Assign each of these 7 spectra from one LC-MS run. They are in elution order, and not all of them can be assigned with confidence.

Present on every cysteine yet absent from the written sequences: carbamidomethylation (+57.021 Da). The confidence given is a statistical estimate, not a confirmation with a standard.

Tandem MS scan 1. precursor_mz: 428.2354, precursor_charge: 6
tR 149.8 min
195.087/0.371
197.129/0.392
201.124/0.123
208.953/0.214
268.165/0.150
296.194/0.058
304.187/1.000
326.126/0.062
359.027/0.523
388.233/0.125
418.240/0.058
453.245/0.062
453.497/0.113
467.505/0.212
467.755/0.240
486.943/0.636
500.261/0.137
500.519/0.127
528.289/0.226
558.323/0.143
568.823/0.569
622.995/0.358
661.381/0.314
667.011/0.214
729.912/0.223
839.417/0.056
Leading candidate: APVVTVMGHVDHGKTSLLDYIRR (strong)
Peak identities: 304.187 y4++; 418.240 y6++ +LD; 568.823 y9++ +TSL; 661.381 y11++ +GK; 729.912 y12++ +H; 486.943 y12+++; 622.995 y16+++; 268.165 b3 +APV; 195.087 internal-GH; 197.129 internal-PV; 201.124 internal-VT; 296.194 internal-PVV; 326.126 internal-MGH

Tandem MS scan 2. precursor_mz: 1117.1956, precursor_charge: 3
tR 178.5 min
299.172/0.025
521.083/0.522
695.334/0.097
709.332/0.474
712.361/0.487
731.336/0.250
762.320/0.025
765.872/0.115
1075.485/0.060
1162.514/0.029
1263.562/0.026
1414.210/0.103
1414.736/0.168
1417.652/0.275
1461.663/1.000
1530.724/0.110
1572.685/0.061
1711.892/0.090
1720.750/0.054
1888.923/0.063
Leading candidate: NALEEAGFKAADAEIVMQPTTSAELDQDGAEK (strong)
Peak identities: 762.320 y7; 1075.485 y10 +AEL; 1162.514 y11 +S; 1263.562 y12 +T; 1461.663 y14 +PT; 731.336 y14++; 1720.750 y16 +MQ; 299.172 b3 +NAL; 1417.652 b14; 709.332 b14++; 1530.724 b15 +I; 765.872 b15++; 1572.685 y15-NH3

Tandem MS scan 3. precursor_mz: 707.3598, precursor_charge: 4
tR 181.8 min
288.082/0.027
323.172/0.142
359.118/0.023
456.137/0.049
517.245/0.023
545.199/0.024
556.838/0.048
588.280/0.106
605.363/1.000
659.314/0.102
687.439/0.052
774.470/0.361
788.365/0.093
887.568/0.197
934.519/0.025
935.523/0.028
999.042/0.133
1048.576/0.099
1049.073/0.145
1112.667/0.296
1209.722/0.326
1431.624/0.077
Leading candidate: ANNGDAWVEAGGKEM[Oxidation]APPQISAEVLKK (very weak) / ANNGDAWVQASGKDMAPPQISAEVLKK at M+1 (very weak)
Peak identities (top candidate): 687.439 y6; 774.470 y7 +S; 1112.667 y10 +PQI; 556.838 y10++; 1209.722 y11 +P; 605.363 y11++; 323.172 internal-PPQ

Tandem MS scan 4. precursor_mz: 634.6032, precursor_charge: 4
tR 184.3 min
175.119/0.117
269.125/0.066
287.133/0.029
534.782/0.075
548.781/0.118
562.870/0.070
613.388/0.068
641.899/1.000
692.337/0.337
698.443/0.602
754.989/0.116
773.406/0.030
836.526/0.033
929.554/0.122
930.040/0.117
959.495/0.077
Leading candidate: ANTVYEGEYLLGTSIARPLIAKR (strong)
Peak identities: 175.119 y1 +R; 562.870 y10++; 613.388 y11++ +T; 641.899 y12++ +G; 698.443 y13++ +L; 754.989 y14++ +L; 836.526 y15++ +Y; 929.554 y17++ +GE; 287.133 b3 +ANT; 269.125 b3-H2O; 959.495 b18-H2O++

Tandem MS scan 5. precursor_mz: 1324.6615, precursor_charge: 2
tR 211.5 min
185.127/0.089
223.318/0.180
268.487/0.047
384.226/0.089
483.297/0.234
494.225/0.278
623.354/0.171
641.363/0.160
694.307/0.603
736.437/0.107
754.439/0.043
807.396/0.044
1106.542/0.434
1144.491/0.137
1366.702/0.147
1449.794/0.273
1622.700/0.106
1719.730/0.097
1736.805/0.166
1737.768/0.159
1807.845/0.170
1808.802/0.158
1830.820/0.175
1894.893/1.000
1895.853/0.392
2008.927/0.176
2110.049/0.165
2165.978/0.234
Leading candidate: AIAQVGTISANSDNSIGEIIAEAM[Oxidation]EK (strong)
Peak identities: 494.225 y4; 694.307 y6 +AE; 807.396 y7 +I; 1106.542 y10 +GEI; 1736.805 y16; 1807.845 y17 +A; 1894.893 y18 +S; 185.127 b2 +AI; 384.226 b4 +AQ; 483.297 b5 +V; 641.363 b7 +GT; 754.439 b8 +I; 623.354 b7-H2O; 736.437 b8-H2O

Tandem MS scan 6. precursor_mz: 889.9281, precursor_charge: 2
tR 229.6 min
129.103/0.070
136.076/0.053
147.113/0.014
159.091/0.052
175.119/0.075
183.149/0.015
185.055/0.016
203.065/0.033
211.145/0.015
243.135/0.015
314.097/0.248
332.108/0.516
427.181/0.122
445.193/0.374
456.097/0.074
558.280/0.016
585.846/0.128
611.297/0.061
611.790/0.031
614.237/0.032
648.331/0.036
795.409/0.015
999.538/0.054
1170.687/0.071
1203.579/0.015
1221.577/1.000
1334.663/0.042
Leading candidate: DSELLPEEAFSWVEK (very strong)
Peak identities: 147.113 y1 +K; 648.331 y5; 795.409 y6 +F; 1221.577 y10; 611.297 y10++; 1334.663 y11 +L; 203.065 b2 +DS; 332.108 b3 +E; 445.193 b4 +L; 558.280 b5 +L; 129.103 y1-H2O; 1203.579 y10-H2O; 185.055 b2-H2O; 314.097 b3-H2O; 427.181 b4-H2O; 183.149 internal-LP-CO; 211.145 internal-LP; 243.135 internal-EL; 159.091 immonium W

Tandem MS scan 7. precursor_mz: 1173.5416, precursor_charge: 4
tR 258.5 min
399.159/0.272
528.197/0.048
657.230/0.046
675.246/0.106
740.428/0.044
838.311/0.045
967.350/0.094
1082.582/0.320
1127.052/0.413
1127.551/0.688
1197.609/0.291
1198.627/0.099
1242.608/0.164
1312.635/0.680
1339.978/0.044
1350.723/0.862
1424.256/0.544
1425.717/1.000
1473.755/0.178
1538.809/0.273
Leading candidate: GETEEEYEWCLEQTILKDGQPWDANMILDDGGDLTELLHK (weak) / GETEEEYEWCIEQTILKDGQPWDANMILDDGGDLTEILHK (weak)
Peak identities (top candidate): 740.428 y6; 1082.582 y10; 1197.609 y11 +D; 1312.635 y12 +D; 1425.717 y13 +L; 1538.809 y14 +I; 1127.052 y20++; 675.246 b6; 838.311 b7 +Y; 967.350 b8 +E; 528.197 b5-H2O; 657.230 b6-H2O; 1127.551 y20++ 13C

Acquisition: Sample from Pseudomonas putida KT2440. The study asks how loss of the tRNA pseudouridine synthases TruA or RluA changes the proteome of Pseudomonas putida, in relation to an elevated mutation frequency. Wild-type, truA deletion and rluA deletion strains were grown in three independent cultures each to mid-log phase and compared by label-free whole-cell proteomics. Conditions of this sample: strain: PaW85 (KT2440 isogenic); material: whole cells; genotype: rluA deletion; medium: M9 glucose + casamino acids; time: mid-log phase. Protease for the digest: trypsin. The experiment used LTQ Orbitrap XL as its mass spectrometer.